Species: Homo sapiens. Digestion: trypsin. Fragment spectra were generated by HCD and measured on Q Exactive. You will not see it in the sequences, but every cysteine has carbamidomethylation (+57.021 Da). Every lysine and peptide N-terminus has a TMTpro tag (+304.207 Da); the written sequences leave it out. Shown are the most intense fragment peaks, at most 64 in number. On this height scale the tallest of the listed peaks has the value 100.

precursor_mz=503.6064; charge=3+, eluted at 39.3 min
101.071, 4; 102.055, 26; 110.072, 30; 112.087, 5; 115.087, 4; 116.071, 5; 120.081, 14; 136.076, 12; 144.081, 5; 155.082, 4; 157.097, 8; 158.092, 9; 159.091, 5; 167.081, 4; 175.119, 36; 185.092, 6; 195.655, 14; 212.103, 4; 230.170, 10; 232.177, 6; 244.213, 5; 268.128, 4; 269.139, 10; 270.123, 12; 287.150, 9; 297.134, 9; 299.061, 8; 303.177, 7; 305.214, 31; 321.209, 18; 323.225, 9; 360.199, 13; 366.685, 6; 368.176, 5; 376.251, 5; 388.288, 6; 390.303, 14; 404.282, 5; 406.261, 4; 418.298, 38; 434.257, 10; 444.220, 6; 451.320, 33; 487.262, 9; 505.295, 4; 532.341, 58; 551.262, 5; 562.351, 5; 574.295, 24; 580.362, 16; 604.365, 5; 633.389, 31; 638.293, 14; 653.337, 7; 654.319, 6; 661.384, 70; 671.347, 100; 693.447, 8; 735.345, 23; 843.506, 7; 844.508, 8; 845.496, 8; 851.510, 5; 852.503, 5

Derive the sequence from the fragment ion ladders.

Converting the precursor at m/z 503.6064 (3+) to neutral mass gives 1507.797 Da.

The y series goes from the C-terminus, and its starting value is water plus a proton (19.018):
y1 175.119: +156.101 = R
y2 303.177: +128.058 = Q
y4 551.262: +248.085 = maybe M(+15.99) + T; order not shown
y5 638.293: +87.031 = S
y6 735.345: +97.052 = P
Beyond the last y ion, up to the whole peptide (MH+): 773.46 = a gap, not read here

b series from the N-terminal end, starting value H+ (1.007):
b1 418.298: +417.291 = L/I with the terminal +304.21
b2 532.341: +114.043 = N
b3 661.384: +129.043 = E

b 661.384 plus y 735.345 differs from the neutral mass plus two protons by 113.08 = L/I

Result: LNELPS<gap 248.085>QR, incomplete where a mass is shown. Each L may be isoleucine.

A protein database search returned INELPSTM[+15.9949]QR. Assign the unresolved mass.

TM[+15.9949] weighs 248.083, for the gap of 248.085.
The peptide's calculated mass is 1507.799 Da.

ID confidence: 99%
Interpreted peaks: {"175.119": "y1 +R", "303.177": "y2 +Q", "551.262": "y4 +TM[+15.9949]", "638.293": "y5 +S", "735.345": "y6 +P", "368.176": "y6(2+)", "418.298": "b1 +I", "532.341": "b2 +N", "661.384": "b3 +E", "158.092": "y1-NH3", "487.262": "y4-CH4SO", "574.295": "y5-CH4SO", "671.347": "y6-CH4SO", "390.303": "a1", "633.389": "a3", "101.071": "imm(Q)", "102.055": "imm(E)", "112.087": "imm(R-NH3)", "305.214": "whole tag"}